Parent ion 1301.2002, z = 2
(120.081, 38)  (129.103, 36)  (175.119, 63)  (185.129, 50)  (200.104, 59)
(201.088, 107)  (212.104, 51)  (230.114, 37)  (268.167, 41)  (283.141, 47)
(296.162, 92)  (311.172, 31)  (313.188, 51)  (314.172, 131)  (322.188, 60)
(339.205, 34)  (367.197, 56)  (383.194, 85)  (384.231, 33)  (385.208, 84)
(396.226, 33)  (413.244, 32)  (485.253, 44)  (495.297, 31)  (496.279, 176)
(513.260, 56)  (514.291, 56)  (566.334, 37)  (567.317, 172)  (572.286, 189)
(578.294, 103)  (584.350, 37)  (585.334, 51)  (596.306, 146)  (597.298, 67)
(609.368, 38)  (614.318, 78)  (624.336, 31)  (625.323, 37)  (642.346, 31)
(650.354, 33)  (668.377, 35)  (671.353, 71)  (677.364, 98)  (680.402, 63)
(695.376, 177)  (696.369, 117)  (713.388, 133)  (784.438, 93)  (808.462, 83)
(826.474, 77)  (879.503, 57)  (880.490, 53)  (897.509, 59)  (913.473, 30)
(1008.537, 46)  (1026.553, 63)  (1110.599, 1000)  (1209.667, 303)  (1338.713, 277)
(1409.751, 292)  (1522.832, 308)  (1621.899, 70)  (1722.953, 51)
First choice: [Acetyl]-APREALAQTVLAEVPTQLVSYFR (confidence 90%)
Mods: acetylation on the N-terminus | Elemental formula: C118H189N31O35 | Precursor error: -4.0 ppm | From protein: Copine-1 (CPNE1, Q99829) | Protein's organism: Homo sapiens | Order taken from the database: A1-Q8, P15-Q17
Fragment ions: 120.081 = Imm-F; 175.119 = y_1; 185.129 = internal AL; 200.104 = internal AQ; 201.088 = internal EA; 212.104 = internal QT-H2O; 230.114 = internal QT; 296.162 = internal EAL-H2O; 313.188 = internal LAQ; 314.172 = internal EAL; 322.188 = y_2; 385.208 = internal EALA; 413.244 = internal VLAE; 485.253 = y_3; 572.286 = y_4; 671.353 = y_5; 696.369 = y_12-H2O^2; 784.438 = y_6; 1110.599 = y_9; 1209.667 = y_10; 1338.713 = y_11; 1409.751 = y_12; 1522.832 = y_13; 1621.899 = y_14; 1722.953 = y_15

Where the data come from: Sample species: Homo sapiens. Experimental condition: material: cell line; strain: IOSE397. Fragmentation by HCD.